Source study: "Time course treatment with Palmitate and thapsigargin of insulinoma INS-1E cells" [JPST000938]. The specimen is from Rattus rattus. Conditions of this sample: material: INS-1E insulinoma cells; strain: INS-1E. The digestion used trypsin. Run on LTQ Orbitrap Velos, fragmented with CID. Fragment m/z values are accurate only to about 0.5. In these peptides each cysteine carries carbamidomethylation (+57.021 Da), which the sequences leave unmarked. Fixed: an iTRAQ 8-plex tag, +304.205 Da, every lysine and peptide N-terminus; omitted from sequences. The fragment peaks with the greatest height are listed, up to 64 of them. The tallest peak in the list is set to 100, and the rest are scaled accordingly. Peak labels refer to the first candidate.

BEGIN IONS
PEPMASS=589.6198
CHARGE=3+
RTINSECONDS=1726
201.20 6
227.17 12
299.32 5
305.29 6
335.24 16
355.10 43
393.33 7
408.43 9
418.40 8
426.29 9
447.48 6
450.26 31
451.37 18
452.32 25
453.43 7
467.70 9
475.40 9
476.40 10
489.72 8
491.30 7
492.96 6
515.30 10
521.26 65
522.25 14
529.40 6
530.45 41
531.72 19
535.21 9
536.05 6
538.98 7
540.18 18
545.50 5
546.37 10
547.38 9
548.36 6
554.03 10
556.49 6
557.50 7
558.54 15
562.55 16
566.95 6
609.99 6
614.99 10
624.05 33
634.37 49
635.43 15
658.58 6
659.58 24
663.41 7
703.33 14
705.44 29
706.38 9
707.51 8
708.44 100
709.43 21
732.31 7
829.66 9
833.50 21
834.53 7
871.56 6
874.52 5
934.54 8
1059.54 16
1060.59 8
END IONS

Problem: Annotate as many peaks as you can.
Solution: b3 (708.44) | y4 (521.26) | y5 (634.37) | y9^2 (530.45) | b8^2 (624.05) | y3 (450.26) | y6 (705.44) | b1 (452.32) | b9^2 (659.58) | y7 (833.50) | b3 iso1 (709.43) | b6^2 (531.72) | y2 (335.24) | y9 (1059.54) | b7-H2O^2 (558.54) | y5 iso1 (635.43) | y4 iso1 (522.25) | b8-H2O^2 (614.99) | y6 iso1 (706.38) | y7-H2O^2 (408.43) | y9 iso1 (1060.59) | b5 (934.54) | y7 iso1 (834.53) | b1 iso1 (453.43) | y11^2 (658.58)

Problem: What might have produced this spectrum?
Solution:
#1 M(ox)QQPEQALADCR	firm, 99%

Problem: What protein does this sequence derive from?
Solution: E3 ubiquitin-protein ligase CHIP (Stub1, A6HD62, Rattus norvegicus), residues 74 to 85.

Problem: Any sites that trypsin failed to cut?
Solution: Zero.